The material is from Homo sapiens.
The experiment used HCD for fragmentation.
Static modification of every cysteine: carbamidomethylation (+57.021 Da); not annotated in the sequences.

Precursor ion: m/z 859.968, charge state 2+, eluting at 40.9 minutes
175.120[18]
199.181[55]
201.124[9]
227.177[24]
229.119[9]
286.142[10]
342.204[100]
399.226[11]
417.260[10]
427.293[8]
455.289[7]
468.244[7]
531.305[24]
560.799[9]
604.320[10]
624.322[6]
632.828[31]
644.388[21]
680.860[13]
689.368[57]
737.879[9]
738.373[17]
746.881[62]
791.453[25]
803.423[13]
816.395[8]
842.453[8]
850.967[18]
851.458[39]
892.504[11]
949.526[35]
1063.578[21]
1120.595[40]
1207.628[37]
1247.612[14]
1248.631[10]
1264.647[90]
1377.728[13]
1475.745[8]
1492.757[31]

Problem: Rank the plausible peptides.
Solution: IIDLGSGNGTFLNNKR (0.99)

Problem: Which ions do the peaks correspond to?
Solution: y1 175.120; y3 417.260; y4 531.305; y5 644.388; y6 791.453; y7 892.504; y8 949.526; y9 1063.578; y10 1120.595; y10++ 560.799; y11 1207.628; y11++ 604.320; y12 1264.647; y12++ 632.828; y13 1377.728; y13++ 689.368; y14 1492.757; y14++ 746.881; y15++ 803.423; b2 227.177; b3 342.204; b4 455.289; y12-NH3 1247.612; y12-NH3++ 624.322; y13-NH3++ 680.860; y14-NH3 1475.745; y14-H2O++ 737.879; y14-NH3++ 738.373; a2 199.181; a4 427.293; parent-H2O++ 850.967; parent-NH3++ 851.458; internal-ID-CO 201.124; internal-ID 229.119; internal-DLG 286.142; internal-IDLG 399.226

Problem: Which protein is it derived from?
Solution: Smad nuclear-interacting protein 1 (SNIP1, Q8TAD8), residues 328 to 343.

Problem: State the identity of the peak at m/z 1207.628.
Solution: The ion at m/z 1207.628 is y11, corresponding to the last 11 residues (SGNGTFLNNKR), charge 1+.